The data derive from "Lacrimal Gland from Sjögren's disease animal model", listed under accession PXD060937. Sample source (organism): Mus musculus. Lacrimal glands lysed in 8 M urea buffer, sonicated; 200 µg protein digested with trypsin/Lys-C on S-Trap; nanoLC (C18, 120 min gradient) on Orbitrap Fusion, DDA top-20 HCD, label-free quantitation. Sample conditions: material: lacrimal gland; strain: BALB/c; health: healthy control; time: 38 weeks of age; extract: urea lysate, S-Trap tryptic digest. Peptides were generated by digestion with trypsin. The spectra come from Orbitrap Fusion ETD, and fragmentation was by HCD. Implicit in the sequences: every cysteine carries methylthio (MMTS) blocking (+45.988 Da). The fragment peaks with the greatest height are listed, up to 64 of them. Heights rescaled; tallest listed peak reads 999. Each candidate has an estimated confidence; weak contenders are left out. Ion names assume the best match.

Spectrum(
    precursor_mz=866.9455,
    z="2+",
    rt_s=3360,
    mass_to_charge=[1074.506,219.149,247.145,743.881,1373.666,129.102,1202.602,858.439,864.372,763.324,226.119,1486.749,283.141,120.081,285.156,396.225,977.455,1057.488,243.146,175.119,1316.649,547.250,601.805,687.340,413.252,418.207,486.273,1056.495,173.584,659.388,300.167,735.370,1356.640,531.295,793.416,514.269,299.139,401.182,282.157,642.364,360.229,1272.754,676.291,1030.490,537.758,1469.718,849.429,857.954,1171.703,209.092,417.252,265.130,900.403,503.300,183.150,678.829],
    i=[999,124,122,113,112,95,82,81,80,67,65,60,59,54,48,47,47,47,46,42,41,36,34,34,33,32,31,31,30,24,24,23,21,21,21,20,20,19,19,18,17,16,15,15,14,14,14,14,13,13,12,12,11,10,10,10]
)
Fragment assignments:
* 175.119 = y1
* 418.207 = y3
* 547.250 = y4
* 676.291 = y5
* 763.324 = y6
* 864.372 = y7
* 977.455 = y8
* 1074.506 = y9
* 537.758 = y9²⁺
* 1202.602 = y10
* 601.805 = y10²⁺
* 1316.649 = y11
* 1373.666 = y12
* 687.340 = y12²⁺
* 1486.749 = y13
* 743.881 = y13²⁺
* 793.416 = y14²⁺
* 247.145 = b2
* 360.229 = b3
* 417.252 = b4
* 531.295 = b5
* 659.388 = b6
* 401.182 = y3-NH3
* 1056.495 = y9-H2O
* 1057.488 = y9-NH3
* 1356.640 = y12-NH3
* 678.829 = y12-NH3²⁺
* 1469.718 = y13-NH3
* 735.370 = y13-NH3²⁺
* 514.269 = b5-NH3
* 642.364 = b6-NH3
* 219.149 = a2
* 503.300 = a5
* 857.954 = p-H2O²⁺
* 858.439 = p-NH3²⁺
* 243.146 = internal-NK
* 285.156 = internal-LGN
* 300.167 = internal-GNK
* 413.252 = internal-LGNK
* 120.081 = immonium F
Peptide: FVLGNKPLTSEENER, 99%
Modified residues: none
Elemental formula: C75H121N21O26
Precursor error: -1.6 ppm
Share of listed intensity explained: 85%
Bond coverage: 13 of 14
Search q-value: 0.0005
Protein: Predicted gene 5938 (Gm5938, A2AEN9)
Residues: 123-137
Observed mass: 1731.876 Da
Cleavage: one end was not made by the enzyme
Order not fixed by the main ion series: N13-E14